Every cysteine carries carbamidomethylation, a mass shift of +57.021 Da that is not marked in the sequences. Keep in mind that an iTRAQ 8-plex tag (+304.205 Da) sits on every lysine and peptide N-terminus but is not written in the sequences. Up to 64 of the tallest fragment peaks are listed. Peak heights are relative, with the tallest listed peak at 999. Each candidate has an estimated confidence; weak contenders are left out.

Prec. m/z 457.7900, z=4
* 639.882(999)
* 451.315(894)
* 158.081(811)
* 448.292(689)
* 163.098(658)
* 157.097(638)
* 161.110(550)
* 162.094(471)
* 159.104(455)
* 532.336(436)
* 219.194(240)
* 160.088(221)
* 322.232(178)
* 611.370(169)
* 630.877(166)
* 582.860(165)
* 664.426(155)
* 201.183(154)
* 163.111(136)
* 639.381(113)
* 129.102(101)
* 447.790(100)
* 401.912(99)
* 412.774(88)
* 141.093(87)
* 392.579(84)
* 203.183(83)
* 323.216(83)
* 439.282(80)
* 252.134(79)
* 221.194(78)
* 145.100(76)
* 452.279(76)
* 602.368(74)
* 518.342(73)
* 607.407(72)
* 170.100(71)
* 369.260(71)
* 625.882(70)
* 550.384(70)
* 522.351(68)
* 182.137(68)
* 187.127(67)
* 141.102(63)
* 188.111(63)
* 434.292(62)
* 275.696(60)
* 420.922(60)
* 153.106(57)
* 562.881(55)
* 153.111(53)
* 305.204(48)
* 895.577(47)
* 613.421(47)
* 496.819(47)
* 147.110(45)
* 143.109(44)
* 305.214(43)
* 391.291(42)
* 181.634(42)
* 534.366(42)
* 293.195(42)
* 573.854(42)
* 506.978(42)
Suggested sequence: KSAPATGGVK (prob. 99%)
PTMs: only the fixed ones
Explained intensity: 40%
Bonds covered: 9 of 9
Neutral mass: 1827.131 Da
Annotation:
275.696 y2^2
305.214 intact tag
369.260 b1^2
412.774 b2^2
434.292 y1-17
439.282 b3-18^2
448.292 b3^2
451.315 y1
496.819 b4^2
532.336 b5^2
550.384 y2
573.854 b6-18^2
582.860 b6^2
602.368 b7-18^2
607.407 y3
611.370 b7^2
630.877 b8-18^2
639.882 b8^2
664.426 y4
895.577 b3

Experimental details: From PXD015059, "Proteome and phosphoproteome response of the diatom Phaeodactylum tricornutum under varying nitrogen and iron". Organism(s): Phaeodactylum tricornutum. Conditions of this sample: material: cells; fraction: fraction 3. Which instrument? LTQ Orbitrap Velos.